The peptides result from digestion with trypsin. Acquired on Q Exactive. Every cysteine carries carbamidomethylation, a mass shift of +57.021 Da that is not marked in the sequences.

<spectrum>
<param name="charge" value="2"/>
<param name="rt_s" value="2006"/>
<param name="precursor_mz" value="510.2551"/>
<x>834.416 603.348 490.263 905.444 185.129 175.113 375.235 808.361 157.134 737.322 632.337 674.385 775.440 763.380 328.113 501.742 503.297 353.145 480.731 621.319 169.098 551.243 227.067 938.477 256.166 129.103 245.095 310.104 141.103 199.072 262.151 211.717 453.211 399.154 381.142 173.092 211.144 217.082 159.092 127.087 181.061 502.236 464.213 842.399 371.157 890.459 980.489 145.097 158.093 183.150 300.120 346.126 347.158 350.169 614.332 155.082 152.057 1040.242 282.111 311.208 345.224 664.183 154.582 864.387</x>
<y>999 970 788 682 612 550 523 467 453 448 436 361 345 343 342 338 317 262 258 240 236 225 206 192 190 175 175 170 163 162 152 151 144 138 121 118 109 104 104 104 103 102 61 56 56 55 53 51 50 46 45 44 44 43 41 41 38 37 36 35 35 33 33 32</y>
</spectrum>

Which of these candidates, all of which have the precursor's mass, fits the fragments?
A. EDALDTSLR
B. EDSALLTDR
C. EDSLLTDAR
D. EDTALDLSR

Answer D: EDTALDLSR. Ion types: b and y; matched: 3 for A, 2 for B, 2 for C and 8 for D.

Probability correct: 99%
Fragment annotation:
m/z 158.093: y1-NH3+
m/z 217.082: a2+
m/z 227.067: b2-H2O+
m/z 262.151: y2+
m/z 328.113: b3-H2O+
m/z 346.126: b3+
m/z 375.235: y3+
m/z 399.154: b4-H2O+
m/z 490.263: y4+
m/z 501.742: prec-NH3++
m/z 603.348: y5+
m/z 674.385: y6+
m/z 775.440: y7+
m/z 890.459: y8+
Probably mixed in: IAAMESAGIR, charge 2, m/z 509.77; its peaks: b2+ 185.129, b3+ 256.166, y3+ 345.224, y5+ 503.297, y6+ 632.337, y7+ 763.380, y8+ 834.416